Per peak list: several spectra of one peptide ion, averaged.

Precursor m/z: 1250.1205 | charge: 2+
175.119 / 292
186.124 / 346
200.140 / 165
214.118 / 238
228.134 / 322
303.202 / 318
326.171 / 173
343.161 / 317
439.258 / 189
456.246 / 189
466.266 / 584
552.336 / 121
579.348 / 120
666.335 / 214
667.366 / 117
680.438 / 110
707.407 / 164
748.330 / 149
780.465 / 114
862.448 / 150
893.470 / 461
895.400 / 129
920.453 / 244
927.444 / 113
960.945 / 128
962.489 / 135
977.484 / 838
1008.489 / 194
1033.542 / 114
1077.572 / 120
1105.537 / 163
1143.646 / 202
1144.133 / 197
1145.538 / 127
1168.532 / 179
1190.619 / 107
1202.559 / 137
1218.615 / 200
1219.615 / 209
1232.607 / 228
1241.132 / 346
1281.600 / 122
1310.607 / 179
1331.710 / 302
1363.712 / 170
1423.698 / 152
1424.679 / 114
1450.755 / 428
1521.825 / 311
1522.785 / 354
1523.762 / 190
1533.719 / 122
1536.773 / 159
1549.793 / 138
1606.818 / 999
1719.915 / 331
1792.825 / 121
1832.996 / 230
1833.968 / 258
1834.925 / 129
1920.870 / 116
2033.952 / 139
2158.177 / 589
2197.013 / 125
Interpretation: FRFNTPVDQLLC(cam)DGEQIYGVK (high)
Modified residues: carbamidomethylation on C12 | Formula: C112H171N29O34S | Calculated monoisotopic mass: 2498.2264 Da | Intensity explained: 42% | Organism: Escherichia coli
Annotated peaks: y3 = 303.202, y4 = 466.266, y5 = 579.348, y6 = 707.407, y8 = 893.470, y9 = 1008.489, y10 = 1168.532, y11 = 1281.600, y13 = 1522.785, b5 = 666.335, b7 = 862.448, b8 = 977.484, b9 = 1105.537, b10 = 1218.615, b11 = 1331.710, b15 = 1792.825, b16 = 1920.870, b16²⁺ = 960.945, b17 = 2033.952, b18 = 2197.013, a10 = 1190.619, precursor-H2O²⁺ = 1241.132, VDQ internal = 343.161, VDQL internal = 456.246, b10 M+1 = 1219.615

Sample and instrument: Source species: Escherichia coli. Which fragmentation method? HCD.